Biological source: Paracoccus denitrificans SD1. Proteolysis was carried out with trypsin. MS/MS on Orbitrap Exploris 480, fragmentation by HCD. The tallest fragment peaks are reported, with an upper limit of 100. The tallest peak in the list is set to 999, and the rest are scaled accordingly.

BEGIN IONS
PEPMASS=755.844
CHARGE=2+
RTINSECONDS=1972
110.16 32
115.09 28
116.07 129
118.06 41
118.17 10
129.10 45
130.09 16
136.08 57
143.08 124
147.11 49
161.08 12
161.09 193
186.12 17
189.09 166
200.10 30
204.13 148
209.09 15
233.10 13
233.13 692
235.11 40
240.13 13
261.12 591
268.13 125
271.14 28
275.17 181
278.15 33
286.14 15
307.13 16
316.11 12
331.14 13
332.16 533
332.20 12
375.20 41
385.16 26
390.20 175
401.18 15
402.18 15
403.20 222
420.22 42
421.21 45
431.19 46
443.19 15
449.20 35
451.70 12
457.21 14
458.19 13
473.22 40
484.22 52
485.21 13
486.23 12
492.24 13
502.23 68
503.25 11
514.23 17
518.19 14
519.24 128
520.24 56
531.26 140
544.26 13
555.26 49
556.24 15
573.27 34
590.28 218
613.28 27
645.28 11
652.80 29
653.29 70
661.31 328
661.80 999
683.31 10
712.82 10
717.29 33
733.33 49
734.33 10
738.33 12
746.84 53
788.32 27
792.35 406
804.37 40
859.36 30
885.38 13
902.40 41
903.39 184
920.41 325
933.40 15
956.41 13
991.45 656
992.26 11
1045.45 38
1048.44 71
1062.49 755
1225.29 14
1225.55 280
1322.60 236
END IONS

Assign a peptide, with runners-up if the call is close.
STPYAAQMAAEDAGK (very strong)

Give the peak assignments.
147.11 [y1] | 204.13 [y2] | 275.17 [y3] | 390.20 [y4] | 519.24 [y5] | 590.28 [y6] | 661.31 [y7] | 792.35 [y8] | 920.41 [y9] | 991.45 [y10] | 1062.49 [y11] | 1225.55 [y12] | 613.28 [y12(2+)] | 1322.60 [y13] | 661.80 [y13(2+)] | 189.09 [b2] | 286.14 [b3] | 449.20 [b4] | 520.24 [b5] | 129.10 [y1-H2O] | 130.09 [y1-NH3] | 186.12 [y2-H2O] | 902.40 [y9-H2O] | 451.70 [y9-H2O(2+)] | 1045.45 [y11-NH3] | 652.80 [y13-H2O(2+)] | 653.29 [y13-NH3(2+)] | 268.13 [b3-H2O] | 431.19 [b4-H2O] | 502.23 [b5-H2O] | 573.27 [b6-H2O] | 161.09 [a2] | 421.21 [a4] | 492.24 [a5] | 746.84 [prec-H2O(2+)] | 115.09 [internal AA-CO] | 143.08 [internal AA] | 200.10 [internal AQ] | 233.13 [internal PY-CO] | 235.11 [internal YA] | 261.12 [internal PY] | 271.14 [internal AAQ] | 316.11 [internal AED] | 331.14 [internal AQM] | 332.16 [internal PYA] | 402.18 [internal AAQM] | 403.20 [internal PYAA] | 531.26 [internal PYAAQ] | 136.08 [imm Y]

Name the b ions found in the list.
b2, b3, b4 and b5.